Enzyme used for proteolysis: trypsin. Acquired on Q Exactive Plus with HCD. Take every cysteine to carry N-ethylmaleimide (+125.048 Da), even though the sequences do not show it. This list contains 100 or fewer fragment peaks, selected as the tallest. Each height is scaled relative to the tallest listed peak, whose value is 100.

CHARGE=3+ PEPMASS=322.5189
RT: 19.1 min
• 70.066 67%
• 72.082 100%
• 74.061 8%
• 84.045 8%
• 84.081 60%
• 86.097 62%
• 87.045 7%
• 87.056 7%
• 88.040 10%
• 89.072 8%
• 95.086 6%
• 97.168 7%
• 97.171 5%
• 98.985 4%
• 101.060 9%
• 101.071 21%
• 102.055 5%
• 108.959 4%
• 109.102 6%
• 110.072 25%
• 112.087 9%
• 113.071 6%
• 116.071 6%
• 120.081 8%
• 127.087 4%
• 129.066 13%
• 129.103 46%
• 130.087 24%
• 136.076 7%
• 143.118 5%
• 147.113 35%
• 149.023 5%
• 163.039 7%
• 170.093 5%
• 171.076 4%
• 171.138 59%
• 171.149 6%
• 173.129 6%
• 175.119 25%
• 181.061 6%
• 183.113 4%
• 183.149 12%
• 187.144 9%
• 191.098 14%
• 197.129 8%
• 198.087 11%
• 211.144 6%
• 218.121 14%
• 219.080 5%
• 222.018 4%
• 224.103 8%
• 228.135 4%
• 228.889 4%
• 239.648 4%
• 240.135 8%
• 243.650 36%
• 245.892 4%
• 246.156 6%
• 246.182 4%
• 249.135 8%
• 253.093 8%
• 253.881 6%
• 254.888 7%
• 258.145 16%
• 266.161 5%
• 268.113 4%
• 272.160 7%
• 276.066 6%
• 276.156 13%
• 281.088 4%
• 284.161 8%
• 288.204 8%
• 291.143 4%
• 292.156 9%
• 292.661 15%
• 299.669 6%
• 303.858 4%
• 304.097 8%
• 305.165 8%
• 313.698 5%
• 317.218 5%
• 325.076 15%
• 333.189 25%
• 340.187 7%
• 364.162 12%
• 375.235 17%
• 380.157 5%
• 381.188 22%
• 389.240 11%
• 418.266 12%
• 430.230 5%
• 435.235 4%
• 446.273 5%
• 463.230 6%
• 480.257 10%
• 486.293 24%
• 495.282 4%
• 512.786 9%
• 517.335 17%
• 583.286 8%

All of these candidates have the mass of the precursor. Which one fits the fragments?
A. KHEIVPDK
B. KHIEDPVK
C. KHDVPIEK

Final answer: C, KHDVPIEK. b and y ions matched to peaks: 3 for A, 4 for B and 10 for C.

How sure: 99%
Peak identities: 70.066 -> immonium P, 72.082 -> immonium V, 74.061 -> y1++, 84.045 -> immonium E-H2O, 84.081 -> immonium K-NH3, 86.097 -> immonium L/I, 88.040 -> immonium D, 102.055 -> immonium E, 110.072 -> immonium H, 129.103 -> y1-H2O, 130.087 -> y1-NH3, 147.113 -> y1, 191.098 -> b3++, 243.650 -> y4++, 249.135 -> b2-NH3, 258.145 -> y2-H2O, 266.161 -> b2, 276.156 -> y2, 340.187 -> internal-PIE, 364.162 -> b3-NH3, 381.188 -> b3, 389.240 -> y3, 463.230 -> b4-NH3, 480.257 -> b4, 486.293 -> y4